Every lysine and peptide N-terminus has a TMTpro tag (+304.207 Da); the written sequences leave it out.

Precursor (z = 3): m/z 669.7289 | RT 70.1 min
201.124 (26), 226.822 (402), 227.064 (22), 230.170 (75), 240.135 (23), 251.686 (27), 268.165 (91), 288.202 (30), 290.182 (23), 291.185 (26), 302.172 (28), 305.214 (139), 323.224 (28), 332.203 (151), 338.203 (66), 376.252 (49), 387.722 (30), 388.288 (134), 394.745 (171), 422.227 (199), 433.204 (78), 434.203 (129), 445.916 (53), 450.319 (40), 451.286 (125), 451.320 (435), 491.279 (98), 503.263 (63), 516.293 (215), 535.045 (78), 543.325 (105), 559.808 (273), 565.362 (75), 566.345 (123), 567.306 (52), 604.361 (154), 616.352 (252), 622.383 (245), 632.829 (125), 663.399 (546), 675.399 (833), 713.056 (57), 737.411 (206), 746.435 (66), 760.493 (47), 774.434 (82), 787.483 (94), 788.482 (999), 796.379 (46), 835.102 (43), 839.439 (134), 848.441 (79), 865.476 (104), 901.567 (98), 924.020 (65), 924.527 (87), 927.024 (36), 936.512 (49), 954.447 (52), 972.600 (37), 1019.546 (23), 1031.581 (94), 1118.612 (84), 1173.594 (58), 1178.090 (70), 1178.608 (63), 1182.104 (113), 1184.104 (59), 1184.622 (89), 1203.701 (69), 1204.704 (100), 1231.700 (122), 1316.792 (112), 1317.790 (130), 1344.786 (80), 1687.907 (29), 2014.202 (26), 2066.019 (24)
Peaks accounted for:
m/z 451.320: y1 +K
m/z 566.345: y2 +D
m/z 663.399: y3 +P
m/z 332.203: y3++
m/z 1204.704: y8
m/z 1031.581: b6
m/z 516.293: b6++
m/z 1118.612: b7 +S
m/z 559.808: b7++
m/z 1231.700: b8 +L
m/z 616.352: b8++
m/z 1344.786: b9 +I
m/z 1203.701: a8
m/z 1316.792: a9
m/z 305.214: intact tag
m/z 1317.790: a9 13C
Suggested sequence: VRENLDSLIPDK
Chance of being right: 99%
Monoisotopic mass: 2006.1657 Da
Error: -0.4 ppm
Bonds covered: 7 of 11
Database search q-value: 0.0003
Species: Bdellovibrio bacteriovorus
Neutral mass: 2006.165 Da

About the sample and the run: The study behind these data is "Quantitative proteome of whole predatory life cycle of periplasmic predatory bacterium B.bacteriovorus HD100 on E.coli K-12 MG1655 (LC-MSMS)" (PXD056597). The origin of the sample is Bdellovibrio bacteriovorus HD100. Sample conditions: strain: HD100 and K-12 MG1655; material: cell pellet; genotype: wild type; medium: Ca/HEPES buffer. Digestion was done with trypsin. Source instrument: Orbitrap Fusion Lumos.